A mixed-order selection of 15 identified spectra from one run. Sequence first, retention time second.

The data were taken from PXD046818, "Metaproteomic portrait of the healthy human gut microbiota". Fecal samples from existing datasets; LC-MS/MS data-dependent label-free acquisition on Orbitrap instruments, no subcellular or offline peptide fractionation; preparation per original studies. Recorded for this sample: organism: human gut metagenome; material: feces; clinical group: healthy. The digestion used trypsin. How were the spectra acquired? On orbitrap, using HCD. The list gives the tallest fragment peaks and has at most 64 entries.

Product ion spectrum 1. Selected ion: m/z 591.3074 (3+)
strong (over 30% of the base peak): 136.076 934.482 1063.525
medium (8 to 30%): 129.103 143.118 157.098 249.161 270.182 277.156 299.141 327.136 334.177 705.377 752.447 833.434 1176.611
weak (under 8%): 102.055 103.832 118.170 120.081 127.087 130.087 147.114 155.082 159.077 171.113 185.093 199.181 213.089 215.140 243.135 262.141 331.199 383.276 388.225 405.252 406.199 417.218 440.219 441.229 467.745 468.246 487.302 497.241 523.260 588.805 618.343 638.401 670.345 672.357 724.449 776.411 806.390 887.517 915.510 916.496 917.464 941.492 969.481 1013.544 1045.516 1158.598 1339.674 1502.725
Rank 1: VGIYYLETGASMRPSK
Estimated confidence: firm, 99%
Runners-up: n/a
Fragment annotation:
ion	m/z
immonium E	102.06
a(2)	129.10
y(1)-NH3	130.09
immonium Y	136.08
int GI-CO	143.12
y(1)	147.11
b(2)	157.10
int TG	159.08
int GI	171.11
int PS	185.09
int LE-CO	215.14
int LE	243.14
int IY-CO	249.16
b(3)	270.18
int IY	277.16
int YY-CO	299.14
int YY	327.14
y(3)	331.20
int GIY	334.18
int YLE	406.20
y(8)++	417.22
int IYY	440.22
y(9)++	467.75
y(9)++ M+1	468.25
y(4)	487.30
int GIYY	497.24
y(10)-H2O++	523.26
y(11)++	588.81
y(5)	618.34
y(12)++	670.35
y(6)	705.38
y(7)	776.41
y(8)	833.43
y(9)-NH3	917.46
y(9)	934.48
y(10)-H2O	1045.52
y(10)	1063.53
y(11)-H2O	1158.60
y(11)	1176.61
y(12)	1339.67
y(13)	1502.73
Likely interfering peptide: IIRPSANYVGPEDRPFVALDK/4 at m/z 590.08, with y(2) 262.14, b(3) 383.28, b(6) 638.40, b(7) 752.45, b(8) 915.51
RT: 172.3 min

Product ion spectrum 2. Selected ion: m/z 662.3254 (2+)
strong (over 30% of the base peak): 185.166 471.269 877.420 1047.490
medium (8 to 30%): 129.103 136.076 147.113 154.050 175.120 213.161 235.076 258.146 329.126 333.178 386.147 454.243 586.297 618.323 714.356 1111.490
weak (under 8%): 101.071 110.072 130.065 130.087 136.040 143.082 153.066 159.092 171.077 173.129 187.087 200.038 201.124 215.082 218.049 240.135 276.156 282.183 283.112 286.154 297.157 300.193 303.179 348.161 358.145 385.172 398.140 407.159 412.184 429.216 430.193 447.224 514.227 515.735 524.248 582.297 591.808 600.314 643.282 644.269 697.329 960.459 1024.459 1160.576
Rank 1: VLSM(ox)YQDPAQR
Estimated confidence: firm, 99%
Runners-up: n/a
Fragment annotation:
ion	m/z
immonium Q	101.07
immonium Y	136.08
int LS-CO	173.13
y(1)	175.12
a(2)	185.17
int LS	201.12
b(2)	213.16
int SM(ox)	235.08
b(3)-H2O	282.18
y(2)-NH3	286.15
int PAQ	297.16
b(3)	300.19
y(2)	303.18
int LSM(ox)	348.16
int SM(ox)Y	398.14
int YQD	407.16
int QDPA	412.18
b(4)-H2O	429.22
y(4)-NH3	454.24
y(4)	471.27
y(5)	586.30
y(6)-NH3	697.33
y(6)	714.36
y(7)	877.42
y(8)-CH4SO	960.46
y(8)	1024.46
y(9)-CH4SO	1047.49
y(9)	1111.49
y(10)-CH4SO	1160.58
RT: 114.1 min

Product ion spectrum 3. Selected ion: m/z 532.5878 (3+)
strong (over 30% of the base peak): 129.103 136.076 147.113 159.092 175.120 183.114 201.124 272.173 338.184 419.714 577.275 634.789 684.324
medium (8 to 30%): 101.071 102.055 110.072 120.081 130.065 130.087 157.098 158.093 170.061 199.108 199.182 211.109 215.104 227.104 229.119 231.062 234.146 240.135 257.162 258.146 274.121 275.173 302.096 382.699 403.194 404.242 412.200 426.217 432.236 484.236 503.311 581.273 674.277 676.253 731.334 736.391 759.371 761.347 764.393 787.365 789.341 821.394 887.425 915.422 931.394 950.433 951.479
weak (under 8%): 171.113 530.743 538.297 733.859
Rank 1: EVVDWETRNEYR
Estimated confidence: firm, 99%
Runners-up: n/a
Fragment annotation:
ion	m/z
a(1)	102.06
immonium Y	136.08
y(1)-NH3	158.09
immonium W	159.09
y(1)	175.12
a(2)	201.12
b(2)-H2O	211.11
int VD	215.10
b(2)	229.12
y(2)	338.18
y(6)++	419.71
y(7)++	484.24
y(8)++	577.28
y(4)	581.27
y(9)++	634.79
y(10)++	684.32
y(11)++	733.86
y(6)-NH3	821.39
y(7)-NH3	950.43
RT: 137.3 min

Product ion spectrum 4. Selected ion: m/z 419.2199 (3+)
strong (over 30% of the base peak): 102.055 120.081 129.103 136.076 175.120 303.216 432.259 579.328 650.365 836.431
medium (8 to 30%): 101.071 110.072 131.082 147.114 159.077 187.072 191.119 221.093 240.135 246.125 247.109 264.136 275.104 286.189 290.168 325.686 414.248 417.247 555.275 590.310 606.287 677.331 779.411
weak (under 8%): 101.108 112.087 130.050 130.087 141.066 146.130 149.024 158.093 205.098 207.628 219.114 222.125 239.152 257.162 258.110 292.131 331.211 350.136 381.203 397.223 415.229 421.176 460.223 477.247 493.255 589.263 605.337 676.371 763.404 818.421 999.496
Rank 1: KQYGEAFEKR
Estimated confidence: firm, 99%
Runners-up: n/a
Fragment annotation:
ion	m/z
immonium Q	101.07
a(1)	101.11
immonium E	102.06
immonium R-NH3	112.09
immonium F	120.08
immonium Y	136.08
y(1)-NH3	158.09
int GE-CO	159.08
y(1)	175.12
int GE	187.07
int AF-CO	191.12
y(3)-H2O++	207.63
int AF	219.11
int YG	221.09
b(2)-H2O	239.15
b(2)-NH3	240.14
b(2)	257.16
int GEA	258.11
int QY-CO	264.14
y(2)-NH3	286.19
y(4)++	290.17
int QY	292.13
y(2)	303.22
y(5)++	325.69
int YGE	350.14
y(6)-H2O++	381.20
y(3)-H2O	414.25
y(3)-NH3	415.23
int YGEA	421.18
y(3)	432.26
b(4)-NH3	460.22
b(4)	477.25
y(9)-H2O++	555.28
y(4)	579.33
b(5)-NH3	589.26
b(5)	606.29
y(5)	650.37
b(6)	677.33
y(6)	779.41
y(7)-H2O	818.42
y(7)	836.43
y(8)	999.50
RT: 65.2 min

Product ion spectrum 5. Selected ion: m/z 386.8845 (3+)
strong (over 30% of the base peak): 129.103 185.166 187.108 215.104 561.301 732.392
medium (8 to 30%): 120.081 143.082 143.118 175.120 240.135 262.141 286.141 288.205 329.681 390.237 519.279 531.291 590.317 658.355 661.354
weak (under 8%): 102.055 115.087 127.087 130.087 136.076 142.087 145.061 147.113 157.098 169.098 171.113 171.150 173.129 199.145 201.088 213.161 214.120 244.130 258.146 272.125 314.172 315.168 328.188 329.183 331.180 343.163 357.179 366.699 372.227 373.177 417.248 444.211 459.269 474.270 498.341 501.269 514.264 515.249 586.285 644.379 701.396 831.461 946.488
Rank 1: LVDVAAAEKDK
Estimated confidence: firm, 99%
Runners-up: n/a
Fragment annotation:
ion	m/z
immonium E	102.06
int AA-CO	115.09
y(1)-H2O	129.10
y(1)-NH3	130.09
int AA	143.08
int VA-CO	143.12
y(1)	147.11
int VA	171.11
a(2)	185.17
y(3)-NH3++	187.11
int AE	201.09
b(2)	213.16
int AAA	214.12
int VD	215.10
int EK-H2O	240.14
y(2)-H2O	244.13
int EK	258.15
y(2)	262.14
int AAE	272.13
int DVA	286.14
int VDV	314.17
b(3)	328.19
int AEK	329.18
y(6)++	331.18
int AAAE	343.16
int DVAA	357.18
y(7)++	366.70
y(3)-H2O	372.23
y(3)	390.24
int AEKD	444.21
y(4)-H2O	501.27
y(4)	519.28
y(5)	590.32
y(6)	661.35
y(7)	732.39
y(8)	831.46
y(9)	946.49
RT: 95.7 min

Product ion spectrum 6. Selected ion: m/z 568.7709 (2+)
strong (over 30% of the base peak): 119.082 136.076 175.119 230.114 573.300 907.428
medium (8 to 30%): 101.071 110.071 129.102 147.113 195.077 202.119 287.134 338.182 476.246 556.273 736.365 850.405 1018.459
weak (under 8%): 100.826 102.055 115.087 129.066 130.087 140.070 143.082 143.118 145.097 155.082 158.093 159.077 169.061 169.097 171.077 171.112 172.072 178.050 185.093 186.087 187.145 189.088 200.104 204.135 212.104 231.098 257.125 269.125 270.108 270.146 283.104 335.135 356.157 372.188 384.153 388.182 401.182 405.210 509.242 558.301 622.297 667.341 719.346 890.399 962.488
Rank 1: TQGNYPATER
Estimated confidence: firm, 99%
Runners-up: n/a
Fragment annotation:
ion	m/z
immonium Q	101.07
immonium E	102.06
immonium Y	136.08
y(1)-NH3	158.09
int PA	169.10
int GN	172.07
y(1)	175.12
int QG	186.09
a(2)	202.12
b(2)-H2O	212.10
b(2)	230.11
int TE	231.10
b(3)-H2O	269.13
b(3)-NH3	270.11
int PAT	270.15
b(3)	287.13
int GNY	335.14
b(4)-NH3	384.15
y(3)-NH3	388.18
b(4)	401.18
y(3)	405.21
y(4)	476.25
y(9)-H2O++	509.24
y(5)-NH3	556.27
y(5)	573.30
y(6)	736.37
y(7)	850.41
y(8)-NH3	890.40
y(8)	907.43
y(9)-NH3	1018.46
RT: 67.6 min

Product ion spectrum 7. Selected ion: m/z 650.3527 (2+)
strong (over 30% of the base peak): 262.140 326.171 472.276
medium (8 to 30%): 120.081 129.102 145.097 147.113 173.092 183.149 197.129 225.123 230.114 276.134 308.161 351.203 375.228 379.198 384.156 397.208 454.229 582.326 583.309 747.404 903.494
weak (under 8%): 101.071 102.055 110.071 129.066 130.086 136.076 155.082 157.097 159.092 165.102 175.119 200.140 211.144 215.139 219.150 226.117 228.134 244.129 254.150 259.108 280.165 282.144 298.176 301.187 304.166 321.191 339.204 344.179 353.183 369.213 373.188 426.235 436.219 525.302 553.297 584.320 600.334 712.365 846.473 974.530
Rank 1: (pyro)-QLTAGVFQPLDK
Estimated confidence: firm, 99%
Runners-up: n/a
Fragment annotation:
ion	m/z
immonium Q	101.07
immonium F	120.08
int AG	129.07
y(1)-H2O	129.10
y(1)-NH3	130.09
int TA-CO	145.10
y(1)	147.11
int TA-H2O	155.08
int GV	157.10
int TA	173.09
int PL-CO	183.15
a(2)	197.13
int PL	211.14
int LT	215.14
b(2)	225.12
int QP	226.12
int AGV	228.13
int TAG	230.11
y(2)-H2O	244.13
y(2)	262.14
int FQ	276.13
a(3)	298.18
int GVF	304.17
b(3)-H2O	308.16
b(3)	326.17
int QPL	339.20
a(4)	369.21
int FQP	373.19
y(3)	375.23
b(4)-H2O	379.20
b(4)	397.21
a(5)	426.24
b(5)-H2O	436.22
b(5)	454.23
y(4)	472.28
a(6)	525.30
b(6)	553.30
y(5)-H2O	582.33
y(5)-NH3	583.31
y(5)	600.33
y(6)	747.40
y(7)	846.47
y(8)	903.49
y(9)	974.53
RT: 252.8 min

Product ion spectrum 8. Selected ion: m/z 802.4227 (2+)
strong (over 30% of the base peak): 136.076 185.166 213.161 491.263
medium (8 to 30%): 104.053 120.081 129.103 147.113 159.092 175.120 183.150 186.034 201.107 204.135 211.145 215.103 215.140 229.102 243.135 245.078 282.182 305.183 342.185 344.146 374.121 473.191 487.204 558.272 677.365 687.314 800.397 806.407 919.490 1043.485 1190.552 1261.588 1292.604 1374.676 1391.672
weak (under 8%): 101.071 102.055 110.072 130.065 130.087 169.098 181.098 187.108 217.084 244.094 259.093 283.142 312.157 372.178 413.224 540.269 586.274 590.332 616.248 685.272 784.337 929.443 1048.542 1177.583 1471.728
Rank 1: VIVDEELESVWTGK
Estimated confidence: good, 90%
Runners-up: n/a
Fragment annotation:
ion	m/z
immonium E	102.06
y(1)-H2O	129.10
y(1)-NH3	130.09
y(1)	147.11
immonium W	159.09
a(2)	185.17
y(2)-NH3	187.11
y(2)	204.14
b(2)	213.16
int VD	215.10
int EL-CO	215.14
int ES	217.08
int EL	243.14
int DE	245.08
int EE	259.09
y(3)	305.18
int VDE	344.15
int EEL	372.18
int DEE	374.12
int VDEE	473.19
int DEEL	487.20
y(4)	491.26
y(5)	590.33
y(6)	677.37
y(7)	806.41
y(8)	919.49
y(9)	1048.54
y(10)	1177.58
y(11)	1292.60
y(12)	1391.67
RT: 233.4 min

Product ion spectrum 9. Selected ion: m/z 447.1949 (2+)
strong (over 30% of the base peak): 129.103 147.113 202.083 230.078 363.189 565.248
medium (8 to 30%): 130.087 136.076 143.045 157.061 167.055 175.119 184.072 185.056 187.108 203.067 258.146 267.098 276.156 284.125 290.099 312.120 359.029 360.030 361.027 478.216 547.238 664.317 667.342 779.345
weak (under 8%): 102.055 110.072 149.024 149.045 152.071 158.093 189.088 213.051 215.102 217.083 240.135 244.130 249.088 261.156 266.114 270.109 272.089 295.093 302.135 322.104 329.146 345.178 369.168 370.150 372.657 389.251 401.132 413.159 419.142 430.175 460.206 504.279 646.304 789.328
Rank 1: NDVSDSEK
Estimated confidence: firm, 99%
Runners-up: n/a
Fragment annotation:
ion	m/z
immonium E	102.06
y(1)-H2O	129.10
y(1)-NH3	130.09
y(1)	147.11
int SD-H2O	185.06
int VS	187.11
int SE-CO	189.09
a(2)	202.08
int SD	203.07
b(2)-NH3	213.05
int DV	215.10
int SE	217.08
b(2)	230.08
y(2)-H2O	258.15
int SDS-H2O	272.09
y(2)	276.16
int DVS-H2O	284.13
int SDS	290.10
int DVS	302.14
b(3)-NH3	312.12
b(3)	329.15
y(3)-H2O	345.18
y(3)	363.19
int SDSE	419.14
y(4)-H2O	460.21
y(4)	478.22
y(5)-H2O	547.24
y(5)	565.25
y(6)-H2O	646.30
y(6)	664.32
y(7)	779.35
RT: 43.1 min

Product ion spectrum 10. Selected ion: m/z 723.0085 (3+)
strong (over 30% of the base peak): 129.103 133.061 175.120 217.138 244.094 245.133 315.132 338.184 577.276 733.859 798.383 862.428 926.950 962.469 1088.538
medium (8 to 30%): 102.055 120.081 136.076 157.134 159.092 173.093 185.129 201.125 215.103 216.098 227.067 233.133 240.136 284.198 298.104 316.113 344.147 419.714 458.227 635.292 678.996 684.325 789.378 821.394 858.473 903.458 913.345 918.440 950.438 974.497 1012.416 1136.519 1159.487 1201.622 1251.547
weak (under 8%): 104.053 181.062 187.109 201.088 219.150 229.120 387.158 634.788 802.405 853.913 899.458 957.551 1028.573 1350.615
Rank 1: DQAEKEVVDWETRNEYR
Estimated confidence: firm, 99%
Runners-up: n/a
Fragment annotation:
ion	m/z
immonium E	102.06
immonium Y	136.08
immonium W	159.09
int AE-CO	173.09
y(1)	175.12
int VD-CO	187.11
int AE	201.09
int EV-CO	201.13
int VD	215.10
a(2)	216.10
b(2)-NH3	227.07
int EV	229.12
b(2)	244.09
b(3)-NH3	298.10
b(3)	315.13
y(2)	338.18
y(6)++	419.71
int AEKE	458.23
y(8)++	577.28
y(9)++	634.79
y(9)++ M+1	635.29
y(10)++	684.33
y(11)++	733.86
y(12)-H2O++	789.38
y(12)++	798.38
y(6)-NH3	821.39
y(13)-NH3++	853.91
y(13)++	862.43
b(8)	899.46
y(14)-NH3++	918.44
y(14)++	926.95
y(7)-NH3	950.44
y(15)++	962.47
y(8)-NH3	1136.52
y(9)-NH3	1251.55
y(10)-NH3	1350.62
RT: 157.1 min

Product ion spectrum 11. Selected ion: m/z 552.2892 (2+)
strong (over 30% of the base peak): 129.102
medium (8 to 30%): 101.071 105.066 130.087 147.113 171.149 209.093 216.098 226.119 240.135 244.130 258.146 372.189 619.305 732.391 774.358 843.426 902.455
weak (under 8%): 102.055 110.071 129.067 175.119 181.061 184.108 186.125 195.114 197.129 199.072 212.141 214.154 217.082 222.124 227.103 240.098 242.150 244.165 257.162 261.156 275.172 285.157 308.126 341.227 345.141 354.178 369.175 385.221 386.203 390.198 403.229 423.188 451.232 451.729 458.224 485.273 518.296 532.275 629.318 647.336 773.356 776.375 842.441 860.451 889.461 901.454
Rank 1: DKQLSEQQK
Estimated confidence: firm, 99%
Runners-up: n/a
Fragment annotation:
ion	m/z
immonium Q	101.07
immonium E	102.06
y(1)-H2O	129.10
y(1)-NH3	130.09
y(1)	147.11
b(2)-H2O	226.12
b(2)-NH3	227.10
b(2)	244.13
y(2)-H2O	257.16
y(2)-NH3	258.15
y(2)	275.17
int SEQ	345.14
b(3)-H2O	354.18
b(3)	372.19
y(3)-H2O	385.22
y(3)-NH3	386.20
y(3)	403.23
int QLSE	458.22
b(4)	485.27
y(4)	532.28
y(5)	619.31
y(6)	732.39
y(7)-H2O	842.44
y(7)-NH3	843.43
y(7)	860.45
RT: 44.2 min

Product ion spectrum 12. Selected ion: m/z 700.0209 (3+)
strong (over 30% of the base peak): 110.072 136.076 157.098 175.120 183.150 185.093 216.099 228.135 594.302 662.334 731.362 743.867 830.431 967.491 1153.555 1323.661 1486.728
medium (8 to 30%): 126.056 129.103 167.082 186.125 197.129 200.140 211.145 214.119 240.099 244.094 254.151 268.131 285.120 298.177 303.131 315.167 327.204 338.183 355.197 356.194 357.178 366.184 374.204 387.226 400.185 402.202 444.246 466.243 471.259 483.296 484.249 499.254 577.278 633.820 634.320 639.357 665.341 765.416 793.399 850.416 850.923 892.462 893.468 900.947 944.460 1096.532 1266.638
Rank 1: LPSTNVYGLGEHVHQQYR
Estimated confidence: firm, 99%
Runners-up: n/a
Fragment annotation:
ion	m/z
immonium H	110.07
immonium Y	136.08
int PS-CO	157.10
int PS-H2O	167.08
y(1)	175.12
a(2)	183.15
int PS	185.09
int NV-CO	186.13
b(2)	211.15
int NV	214.12
int TN	216.10
int GLG	228.14
int STN-H2O	285.12
b(3)	298.18
int STN	303.13
int TNV	315.17
y(2)	338.18
int GLGE	357.18
y(5)++	366.18
int PSTN	400.19
int STNV	402.20
y(3)	466.24
y(7)++	484.25
int PSTNV	499.25
y(9)++	577.28
y(4)	594.30
y(10)++	633.82
y(10)++ M+1	634.32
y(11)++	662.33
y(5)	731.36
y(12)++	743.87
y(13)++	793.40
y(6)	830.43
y(14)++	850.42
y(14)++ M+1	850.92
y(15)++	900.95
y(16)++	944.46
y(7)	967.49
y(8)	1096.53
y(9)	1153.56
y(10)	1266.64
y(11)	1323.66
y(12)	1486.73
RT: 142.3 min

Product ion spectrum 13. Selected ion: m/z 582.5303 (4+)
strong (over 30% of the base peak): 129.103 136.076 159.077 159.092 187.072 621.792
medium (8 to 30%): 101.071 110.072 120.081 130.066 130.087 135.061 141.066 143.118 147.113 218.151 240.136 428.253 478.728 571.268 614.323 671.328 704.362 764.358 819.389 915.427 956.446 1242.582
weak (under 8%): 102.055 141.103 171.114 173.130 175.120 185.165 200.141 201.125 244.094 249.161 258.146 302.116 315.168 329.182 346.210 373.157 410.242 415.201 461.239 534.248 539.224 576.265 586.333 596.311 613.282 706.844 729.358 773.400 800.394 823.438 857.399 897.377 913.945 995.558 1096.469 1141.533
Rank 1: DAGEKLWDAVTGQHDKDDQAK
Estimated confidence: firm, 99%
Runners-up: n/a
Fragment annotation:
ion	m/z
immonium Q	101.07
immonium E	102.06
immonium H	110.07
y(1)-H2O	129.10
y(1)-NH3	130.09
int AV-CO	143.12
y(1)	147.11
a(2)	159.08
immonium W	159.09
int AV	171.11
b(2)	187.07
y(2)-H2O	200.14
y(2)-NH3	201.13
y(2)	218.15
int EK-H2O	240.14
b(3)	244.09
int EK	258.15
int WD	302.12
int GEK	315.17
y(3)-NH3	329.18
y(3)	346.21
int LWD	415.20
int GEKL	428.25
y(4)	461.24
y(8)++	478.73
y(9)-NH3++	534.25
y(10)++	571.27
y(5)	576.27
b(6)-H2O	596.31
y(11)-NH3++	613.28
b(6)	614.32
y(11)++	621.79
y(12)++	671.33
y(6)	704.36
y(13)++	706.84
y(14)++	764.36
b(7)	800.39
y(7)	819.39
y(15)++	857.40
y(16)++	913.95
b(8)	915.43
y(8)	956.45
y(10)	1141.53
y(11)	1242.58
RT: 171.1 min

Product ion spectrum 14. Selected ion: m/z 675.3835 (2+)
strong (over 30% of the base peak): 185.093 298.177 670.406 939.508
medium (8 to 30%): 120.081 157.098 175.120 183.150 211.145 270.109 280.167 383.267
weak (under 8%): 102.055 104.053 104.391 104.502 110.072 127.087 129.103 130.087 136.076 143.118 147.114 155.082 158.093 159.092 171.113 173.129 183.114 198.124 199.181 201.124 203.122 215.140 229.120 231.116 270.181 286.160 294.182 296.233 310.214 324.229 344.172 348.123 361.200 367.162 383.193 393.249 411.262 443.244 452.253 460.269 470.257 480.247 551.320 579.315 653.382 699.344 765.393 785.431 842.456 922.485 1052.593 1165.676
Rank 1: SPLIPGDPIVWR
Estimated confidence: firm, 99%
Runners-up: n/a
Fragment annotation:
ion	m/z
int PG-CO	127.09
int PG	155.08
a(2)	157.10
y(1)-NH3	158.09
immonium W	159.09
y(1)	175.12
int PL-CO	183.15
b(2)	185.09
int PL	211.15
int PGD	270.11
a(3)	270.18
b(3)-H2O	280.17
b(3)	298.18
int PIV	310.21
int PLI	324.23
y(2)-NH3	344.17
y(2)	361.20
int PGDP	367.16
int IPGD	383.19
a(4)	383.27
b(4)-H2O	393.25
b(4)	411.26
y(3)-NH3	443.24
y(3)	460.27
y(8)++	470.26
int PGDPI	480.25
int PGDPIV	579.32
y(5)-NH3	653.38
y(5)	670.41
y(6)	785.43
y(7)	842.46
y(8)-NH3	922.49
y(8)	939.51
y(9)	1052.59
y(10)	1165.68
RT: 232.8 min

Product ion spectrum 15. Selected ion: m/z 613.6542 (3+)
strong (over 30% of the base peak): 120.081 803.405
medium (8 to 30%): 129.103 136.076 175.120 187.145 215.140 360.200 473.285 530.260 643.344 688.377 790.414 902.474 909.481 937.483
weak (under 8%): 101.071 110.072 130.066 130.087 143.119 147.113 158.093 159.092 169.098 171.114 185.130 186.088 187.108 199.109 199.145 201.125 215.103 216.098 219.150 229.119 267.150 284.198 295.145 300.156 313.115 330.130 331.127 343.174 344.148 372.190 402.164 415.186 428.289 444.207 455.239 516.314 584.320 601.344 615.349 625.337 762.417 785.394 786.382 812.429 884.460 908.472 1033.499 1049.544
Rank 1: KAGDTGIFFVDSQLGQR
Estimated confidence: firm, 99%
Runners-up: n/a
Fragment annotation:
ion	m/z
immonium Q	101.07
immonium F	120.08
int GI-CO	143.12
y(1)-NH3	158.09
int GI	171.11
y(1)	175.12
int GQ	186.09
int VD-CO	187.11
int VD	215.10
int SQ	216.10
int FF-CO	267.15
int FF	295.15
int DSQ-H2O	313.12
int DSQ	331.13
y(3)-NH3	343.17
y(3)	360.20
b(4)	372.19
y(4)	473.29
b(6)	530.26
y(5)-NH3	584.32
y(5)	601.34
a(7)	615.35
b(7)-H2O	625.34
b(7)	643.34
y(6)	688.38
a(8)	762.42
y(7)-H2O	785.39
y(7)-NH3	786.38
b(8)	790.41
y(7)	803.41
y(8)-H2O	884.46
y(8)	902.47
a(9)	909.48
b(9)	937.48
y(9)	1049.54
RT: 201.1 min